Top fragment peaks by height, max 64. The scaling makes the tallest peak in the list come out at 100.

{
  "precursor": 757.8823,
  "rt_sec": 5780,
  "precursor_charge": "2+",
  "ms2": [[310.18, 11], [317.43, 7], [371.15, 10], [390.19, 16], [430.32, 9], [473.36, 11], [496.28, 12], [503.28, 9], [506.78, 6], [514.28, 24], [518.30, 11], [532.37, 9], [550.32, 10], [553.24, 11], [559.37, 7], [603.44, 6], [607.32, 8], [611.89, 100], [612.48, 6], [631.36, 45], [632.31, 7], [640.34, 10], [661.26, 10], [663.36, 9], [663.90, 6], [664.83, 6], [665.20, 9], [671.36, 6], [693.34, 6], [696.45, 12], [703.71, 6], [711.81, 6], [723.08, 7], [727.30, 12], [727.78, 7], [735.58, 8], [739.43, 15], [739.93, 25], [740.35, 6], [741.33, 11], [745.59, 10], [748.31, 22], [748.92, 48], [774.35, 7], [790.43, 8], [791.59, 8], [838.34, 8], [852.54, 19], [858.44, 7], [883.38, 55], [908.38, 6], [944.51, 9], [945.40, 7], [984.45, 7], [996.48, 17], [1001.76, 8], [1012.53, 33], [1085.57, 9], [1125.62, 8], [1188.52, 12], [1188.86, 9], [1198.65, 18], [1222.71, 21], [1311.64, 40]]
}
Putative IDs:
1. (+27.99)-TYPLC(+57.02)VGHEILGK (prob. 90%)
PTMs: formylation on the N-terminus and carbamidomethylation on C5
Chemical formula: C68H107N17O20S
Calculated mass: 1513.7599 Da
Explained intensity: 41%
Backbone bonds with an ion: 10 of 12
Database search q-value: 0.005
Observed mass: 1513.750 Da
Residues whose order the peaks leave open: V6-G7, G12-K13
Assigned peaks: y3 at 317.43 | y4 at 430.32 | y5 at 559.37 | y6 at 696.45 | y8 at 852.54 | y9 at 1012.53 | y9++ at 506.78 | y10 at 1125.62 | y11 at 1222.71 | y11++ at 611.89 | y12++ at 693.34 | b3 at 390.19 | b4 at 503.28 | b5 at 663.36 | b9 at 1085.57 | b10 at 1198.65 | b11 at 1311.64 | precursor-H2O++ at 748.92

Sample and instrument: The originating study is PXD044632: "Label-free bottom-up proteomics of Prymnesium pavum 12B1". The analysed material came from Prymnesium parvum. Digestion protease: trypsin. Mass spectrometer: Orbitrap Fusion. Fragmentation method: CID. Fragment m/z values are accurate only to about 0.5.